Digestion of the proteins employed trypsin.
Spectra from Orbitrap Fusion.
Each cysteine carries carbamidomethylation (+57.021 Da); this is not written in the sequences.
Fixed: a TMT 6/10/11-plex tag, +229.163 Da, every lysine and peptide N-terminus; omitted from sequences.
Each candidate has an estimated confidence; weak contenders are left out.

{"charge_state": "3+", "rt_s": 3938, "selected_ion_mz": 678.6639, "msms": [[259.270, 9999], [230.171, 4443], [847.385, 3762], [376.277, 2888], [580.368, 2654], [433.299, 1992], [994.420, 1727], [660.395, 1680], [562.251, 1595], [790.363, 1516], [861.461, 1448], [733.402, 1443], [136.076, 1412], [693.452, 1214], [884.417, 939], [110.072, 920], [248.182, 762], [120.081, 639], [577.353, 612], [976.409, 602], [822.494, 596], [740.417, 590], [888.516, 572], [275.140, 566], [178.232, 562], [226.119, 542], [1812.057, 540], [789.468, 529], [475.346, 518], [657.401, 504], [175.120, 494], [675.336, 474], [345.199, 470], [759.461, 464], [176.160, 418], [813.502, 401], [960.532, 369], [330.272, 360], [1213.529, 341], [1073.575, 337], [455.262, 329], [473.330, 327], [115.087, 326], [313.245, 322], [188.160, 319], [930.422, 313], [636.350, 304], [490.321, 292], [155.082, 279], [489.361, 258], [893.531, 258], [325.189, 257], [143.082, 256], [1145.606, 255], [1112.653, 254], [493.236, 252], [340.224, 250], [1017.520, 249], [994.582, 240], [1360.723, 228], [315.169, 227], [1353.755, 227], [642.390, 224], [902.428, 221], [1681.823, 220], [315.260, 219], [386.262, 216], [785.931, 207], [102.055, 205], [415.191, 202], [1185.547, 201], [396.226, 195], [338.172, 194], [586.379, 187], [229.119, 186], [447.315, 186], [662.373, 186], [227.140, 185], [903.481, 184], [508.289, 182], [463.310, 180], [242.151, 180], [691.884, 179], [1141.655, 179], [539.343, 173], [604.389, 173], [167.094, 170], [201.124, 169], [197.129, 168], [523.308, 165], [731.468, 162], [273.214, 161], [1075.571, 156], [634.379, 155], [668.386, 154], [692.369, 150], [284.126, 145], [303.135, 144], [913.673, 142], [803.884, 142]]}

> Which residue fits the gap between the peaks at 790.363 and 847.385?
The match is glycine (G): gap 57.022, residue mass 57.021.

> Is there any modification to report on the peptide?
Affirmative: oxidation on M7 and oxidation on M8.

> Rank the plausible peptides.
GCDLDGM(ox)M(ox)AEIFGK, 0.99

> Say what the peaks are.
| m/z | ion |
|---|---|
| 376.277 | y_1 |
| 433.299 | y_2 |
| 580.368 | y_3 |
| 693.452 | y_4 |
| 822.494 | y_5 |
| 893.531 | y_6 |
| 562.251 | b_3 |
| 675.336 | b_4 |
| 790.363 | b_5 |
| 847.385 | b_6 |
| 994.420 | b_7 |
| 930.422 | b_7-CH4SO |
| 976.409 | b_7-H2O |
| 102.055 | imm(E) |
| 120.081 | imm(F) |
| 230.171 | whole tag |

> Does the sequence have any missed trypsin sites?
Count: 0.